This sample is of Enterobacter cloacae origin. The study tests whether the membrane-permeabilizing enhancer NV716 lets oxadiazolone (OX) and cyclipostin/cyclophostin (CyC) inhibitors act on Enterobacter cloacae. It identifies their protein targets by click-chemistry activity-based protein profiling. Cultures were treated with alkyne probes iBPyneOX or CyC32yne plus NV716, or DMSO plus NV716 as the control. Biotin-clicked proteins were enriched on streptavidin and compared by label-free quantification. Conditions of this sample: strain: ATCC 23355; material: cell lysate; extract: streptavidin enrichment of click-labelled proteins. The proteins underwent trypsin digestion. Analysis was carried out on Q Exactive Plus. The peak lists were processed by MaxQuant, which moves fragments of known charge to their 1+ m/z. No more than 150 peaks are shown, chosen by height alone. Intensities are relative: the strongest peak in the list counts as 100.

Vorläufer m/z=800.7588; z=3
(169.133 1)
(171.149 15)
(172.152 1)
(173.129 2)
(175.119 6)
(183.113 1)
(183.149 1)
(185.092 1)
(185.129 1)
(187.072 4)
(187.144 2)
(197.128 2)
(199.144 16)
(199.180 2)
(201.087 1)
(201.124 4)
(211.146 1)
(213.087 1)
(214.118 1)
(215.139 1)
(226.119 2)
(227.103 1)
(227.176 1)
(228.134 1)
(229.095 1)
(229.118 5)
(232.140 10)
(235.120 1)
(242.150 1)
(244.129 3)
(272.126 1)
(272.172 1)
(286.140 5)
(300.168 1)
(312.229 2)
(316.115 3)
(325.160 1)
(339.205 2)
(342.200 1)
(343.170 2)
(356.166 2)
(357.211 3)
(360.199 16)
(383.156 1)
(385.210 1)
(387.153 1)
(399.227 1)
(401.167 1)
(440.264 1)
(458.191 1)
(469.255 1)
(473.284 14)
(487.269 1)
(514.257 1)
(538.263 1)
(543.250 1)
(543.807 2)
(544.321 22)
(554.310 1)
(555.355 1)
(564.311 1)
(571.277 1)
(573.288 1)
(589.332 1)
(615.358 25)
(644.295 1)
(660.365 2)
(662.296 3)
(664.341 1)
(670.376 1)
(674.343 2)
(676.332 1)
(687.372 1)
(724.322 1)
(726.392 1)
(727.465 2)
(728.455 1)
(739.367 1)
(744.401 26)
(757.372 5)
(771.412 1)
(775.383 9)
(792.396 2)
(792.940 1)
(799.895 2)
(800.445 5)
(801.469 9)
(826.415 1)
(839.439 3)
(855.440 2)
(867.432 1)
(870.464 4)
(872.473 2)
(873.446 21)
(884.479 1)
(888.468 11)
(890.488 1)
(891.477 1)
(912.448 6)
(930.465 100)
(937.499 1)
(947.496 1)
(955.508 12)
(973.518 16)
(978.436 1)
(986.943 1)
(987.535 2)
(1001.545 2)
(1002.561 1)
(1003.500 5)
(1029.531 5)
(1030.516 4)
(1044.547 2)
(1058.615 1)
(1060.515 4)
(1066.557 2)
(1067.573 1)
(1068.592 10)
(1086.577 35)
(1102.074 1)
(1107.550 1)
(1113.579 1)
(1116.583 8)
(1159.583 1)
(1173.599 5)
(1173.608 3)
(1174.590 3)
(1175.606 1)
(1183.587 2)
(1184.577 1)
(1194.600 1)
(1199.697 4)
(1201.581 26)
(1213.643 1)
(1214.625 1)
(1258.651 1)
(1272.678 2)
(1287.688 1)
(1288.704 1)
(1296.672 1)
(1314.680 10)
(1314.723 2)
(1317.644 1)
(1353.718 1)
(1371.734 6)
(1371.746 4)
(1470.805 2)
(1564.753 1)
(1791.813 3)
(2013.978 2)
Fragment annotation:
y1 +R 175.12
y2 +G 232.14
y3 +Q 360.20
y4 +I 473.28
y5 +A 544.32
y6 +A 615.36
y7 +E 744.40
y8 +E 873.45
y9 +G 930.47
y10 +V 1029.53
y12 +DG 1201.58
b2 +VV 199.14
b3 +I 312.23
b5 +N[+0.9840]K 555.36
b6 +D 670.38
b8 +TT 872.47
b9 +T 973.52
b9++ 487.27
b10++ +I 543.81
b11 +I 1199.70
b12 +D 1314.72
b13 +G 1371.73
b14 +V 1470.81
b22++ 1113.58
y3-NH3 343.17
y7-H2O 726.39
y9-H2O 912.45
b8-NH3 855.44
b9-H2O 955.51
b10-H2O 1068.59
b13-H2O 1353.72
a2 171.15
internal AI 185.13
internal GE 187.07
internal TI-CO 187.14
internal TI-H2O 197.13
internal II-CO 199.18
internal EA 201.09
internal IN[+0.9840]-CO 201.12
internal GVG 214.12
internal TI 215.14
internal II 227.18
internal IN[+0.9840] 229.12
internal IQ 242.15
internal N[+0.9840]K 244.13
internal DGV 272.13
internal IDG 286.14
internal GEE 316.12
internal IID 342.20
internal IN[+0.9840]K 357.21
internal IDGV 385.21
internal GEEA 387.15
internal IIDG 399.23
internal EEAA 401.17
a2 isotope 172.15
Best hit: VVIN[+0.9840]KDTTTIIDGVGEEAAIQGR
Probability: 0.90
Next best: none
Elemental formula: C102H174N28O38
Theoretical neutral mass: 2399.2544 Da
Matched intensity: 65%
Cleavages seen: 19 of 22
Residues the ladder does not order: N4-K5